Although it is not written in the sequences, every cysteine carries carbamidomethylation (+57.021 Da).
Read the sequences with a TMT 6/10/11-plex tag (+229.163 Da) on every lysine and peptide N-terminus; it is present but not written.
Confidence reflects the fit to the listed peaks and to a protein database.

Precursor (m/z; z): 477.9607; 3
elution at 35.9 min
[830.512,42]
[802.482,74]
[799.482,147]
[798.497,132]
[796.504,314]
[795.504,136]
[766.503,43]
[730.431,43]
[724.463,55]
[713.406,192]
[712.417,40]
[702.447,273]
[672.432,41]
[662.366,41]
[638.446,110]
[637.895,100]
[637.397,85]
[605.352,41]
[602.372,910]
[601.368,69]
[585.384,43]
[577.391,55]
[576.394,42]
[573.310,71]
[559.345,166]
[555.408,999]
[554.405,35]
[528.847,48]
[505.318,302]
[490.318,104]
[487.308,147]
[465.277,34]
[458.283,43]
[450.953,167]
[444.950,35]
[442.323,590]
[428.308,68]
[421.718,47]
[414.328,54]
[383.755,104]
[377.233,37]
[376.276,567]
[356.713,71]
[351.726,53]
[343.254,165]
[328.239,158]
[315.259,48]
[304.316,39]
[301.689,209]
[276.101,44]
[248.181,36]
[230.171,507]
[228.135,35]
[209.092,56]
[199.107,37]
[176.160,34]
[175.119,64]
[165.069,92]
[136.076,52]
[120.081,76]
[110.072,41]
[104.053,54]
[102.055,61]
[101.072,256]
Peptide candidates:
  LVLM[+15.9949]QPEK: 0.99
Mods: oxidation on M4 | Calculated mass: 1430.8573 Da | Intensity explained: 64% | Cleavages seen: 7 of 7 | Stretches of unproven order: none
Fragment ions: immonium Q 101.07, immonium E 102.06, immonium M 104.05, whole tag 230.17, int(M[+15.9949]Q) 276.10, y3^2 301.69, a1 315.26, b1 343.25, y4-H2O^2 356.71, y1 376.28, a2 414.33, b2 442.32, y2-H2O 487.31, y2 505.32, b3 555.41, y3 602.37, b4-CH4SO 638.45, b4 702.45, y4-H2O 712.42, y4-NH3 713.41, y4 730.43, b5-CH4SO 766.50

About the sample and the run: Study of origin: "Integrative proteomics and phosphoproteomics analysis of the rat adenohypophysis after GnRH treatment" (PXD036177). Taxonomy: Rattus norvegicus. Recorded for this sample: material: adenohypophysis; multiplexed conditions: negative control and GnRH (gonadorelin) treated. Protease for the digest: trypsin. MS instrument: Q Exactive HF | fragmentation: HCD.